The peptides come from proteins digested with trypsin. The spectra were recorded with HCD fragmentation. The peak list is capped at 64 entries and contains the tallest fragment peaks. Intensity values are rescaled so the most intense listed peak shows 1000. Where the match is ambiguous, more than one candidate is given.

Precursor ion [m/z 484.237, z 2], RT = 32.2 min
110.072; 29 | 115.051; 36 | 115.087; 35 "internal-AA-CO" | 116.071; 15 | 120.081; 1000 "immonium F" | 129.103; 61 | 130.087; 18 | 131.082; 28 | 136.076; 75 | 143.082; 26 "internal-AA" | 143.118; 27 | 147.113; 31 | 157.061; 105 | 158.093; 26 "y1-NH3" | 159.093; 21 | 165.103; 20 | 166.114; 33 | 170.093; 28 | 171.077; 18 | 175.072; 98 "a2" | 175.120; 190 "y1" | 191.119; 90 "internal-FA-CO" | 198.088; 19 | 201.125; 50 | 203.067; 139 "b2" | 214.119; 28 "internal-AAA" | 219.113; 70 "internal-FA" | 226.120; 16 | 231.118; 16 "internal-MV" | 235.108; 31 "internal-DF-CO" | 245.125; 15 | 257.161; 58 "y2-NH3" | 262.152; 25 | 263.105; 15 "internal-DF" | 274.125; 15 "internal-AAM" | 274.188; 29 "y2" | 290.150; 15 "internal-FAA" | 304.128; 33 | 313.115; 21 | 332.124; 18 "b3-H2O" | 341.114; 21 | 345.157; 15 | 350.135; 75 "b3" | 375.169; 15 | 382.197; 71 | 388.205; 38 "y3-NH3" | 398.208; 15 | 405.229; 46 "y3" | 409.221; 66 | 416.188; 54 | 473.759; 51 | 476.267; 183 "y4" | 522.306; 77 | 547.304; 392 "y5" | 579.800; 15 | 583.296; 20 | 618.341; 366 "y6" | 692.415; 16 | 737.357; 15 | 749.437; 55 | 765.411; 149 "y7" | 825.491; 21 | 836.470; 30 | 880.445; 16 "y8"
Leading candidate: SDFAAAMVR
ID confidence: 99%
Chemical formula: C41H66N12O13S; Intensity explained: 71%; Bonds covered: 8 of 8; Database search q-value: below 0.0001; Observed mass: 966.459 Da